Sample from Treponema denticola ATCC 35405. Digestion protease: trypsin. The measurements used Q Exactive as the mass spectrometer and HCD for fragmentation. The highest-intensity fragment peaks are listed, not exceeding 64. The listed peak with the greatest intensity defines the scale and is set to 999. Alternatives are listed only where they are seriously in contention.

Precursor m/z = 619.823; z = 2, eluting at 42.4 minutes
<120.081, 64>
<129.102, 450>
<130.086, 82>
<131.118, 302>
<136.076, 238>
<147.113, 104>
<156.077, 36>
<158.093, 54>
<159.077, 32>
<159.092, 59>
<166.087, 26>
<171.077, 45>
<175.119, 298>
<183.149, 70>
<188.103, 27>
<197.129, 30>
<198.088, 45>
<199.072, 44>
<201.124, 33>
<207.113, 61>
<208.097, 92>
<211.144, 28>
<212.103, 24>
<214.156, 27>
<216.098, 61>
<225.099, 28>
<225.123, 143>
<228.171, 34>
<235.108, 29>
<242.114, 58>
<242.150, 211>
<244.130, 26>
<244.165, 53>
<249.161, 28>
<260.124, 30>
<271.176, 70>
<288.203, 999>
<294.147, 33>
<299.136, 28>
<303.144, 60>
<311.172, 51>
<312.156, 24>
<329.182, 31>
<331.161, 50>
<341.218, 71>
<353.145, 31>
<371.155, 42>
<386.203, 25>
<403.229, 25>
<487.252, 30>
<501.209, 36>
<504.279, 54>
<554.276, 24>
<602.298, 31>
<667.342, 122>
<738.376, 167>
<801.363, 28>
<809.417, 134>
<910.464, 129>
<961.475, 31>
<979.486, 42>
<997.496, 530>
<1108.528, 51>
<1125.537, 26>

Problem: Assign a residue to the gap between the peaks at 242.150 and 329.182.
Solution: They sit 87.032 apart, and that matches serine (S) (residue mass 87.032).

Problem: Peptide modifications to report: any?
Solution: Nope.

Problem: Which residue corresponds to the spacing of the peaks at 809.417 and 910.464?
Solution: The observed gap, 101.047, agrees with the residue mass of threonine (T), 101.048.

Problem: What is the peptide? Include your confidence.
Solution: IQSTAAYTDIR 99%

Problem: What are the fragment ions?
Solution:
mz,ion
288.20,y2
997.50,y9
175.12,y1
136.08,imm(Y)
242.15,b2
738.38,y6
225.12,b2-NH3
809.42,y7
910.46,y8
667.34,y5
271.18,y2-NH3
216.10,internal-QS
207.11,internal-AY-CO
242.11,internal-STA-H2O
504.28,y4
158.09,y1-NH3
311.17,b3-H2O
1108.53,y10-NH3
331.16,internal-STAA
198.09,internal-QS-H2O
979.49,y9-H2O
329.18,b3
260.12,internal-STA
487.25,y4-NH3
235.11,internal-AY
188.10,internal-QS-CO
214.16,a2
244.13,internal-TAA
386.20,y3-NH3
403.23,y3
554.28,y10-H2O++
312.16,b3-NH3

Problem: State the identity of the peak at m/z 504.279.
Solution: m/z 504.279: y4, the last 4 residues (TDIR), charge 1+.

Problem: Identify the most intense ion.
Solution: At m/z 288.203: y2, corresponding to the last 2 residues (IR), charge 1+.

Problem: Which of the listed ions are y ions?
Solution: y1, y2, y3, y4, y5, y6, y7, y8 and y9.